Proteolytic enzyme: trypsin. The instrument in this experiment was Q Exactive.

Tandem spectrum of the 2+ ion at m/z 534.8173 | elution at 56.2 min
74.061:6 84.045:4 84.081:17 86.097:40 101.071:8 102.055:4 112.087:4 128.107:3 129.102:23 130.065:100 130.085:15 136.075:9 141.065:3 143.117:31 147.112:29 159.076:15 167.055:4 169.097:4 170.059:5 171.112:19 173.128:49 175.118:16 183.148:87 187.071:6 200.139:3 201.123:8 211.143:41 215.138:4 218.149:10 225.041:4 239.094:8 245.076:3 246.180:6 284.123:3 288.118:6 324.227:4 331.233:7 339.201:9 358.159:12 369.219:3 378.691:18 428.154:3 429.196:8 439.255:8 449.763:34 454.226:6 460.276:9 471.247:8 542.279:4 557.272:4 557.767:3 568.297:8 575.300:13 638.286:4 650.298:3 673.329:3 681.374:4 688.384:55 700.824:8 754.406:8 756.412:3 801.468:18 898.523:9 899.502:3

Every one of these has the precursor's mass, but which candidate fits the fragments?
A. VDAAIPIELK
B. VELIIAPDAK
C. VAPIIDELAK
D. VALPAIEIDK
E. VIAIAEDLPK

The answer is C, VAPIIDELAK.

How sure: confident
Labelled peaks:
* 147.112 = y1
* 218.149 = y2
* 331.233 = y3
* 460.276 = y4
* 575.300 = y5
* 688.384 = y6
* 801.468 = y7
* 898.523 = y8
* 449.763 = y8^2
* 171.112 = b2
* 129.102 = y1-H2O
* 130.085 = y1-NH3
* 200.139 = y2-H2O
* 201.123 = y2-NH3
* 143.117 = a2
* 324.227 = internal PII
* 358.159 = internal IDE
* 429.196 = internal DELA
* 439.255 = internal PIID
* 568.297 = internal PIIDE
* 681.374 = internal PIIDEL
* 84.045 = imm(E-H2O)
* 84.081 = imm(K-NH3)
* 86.097 = imm(L/I)
* 102.055 = imm(E)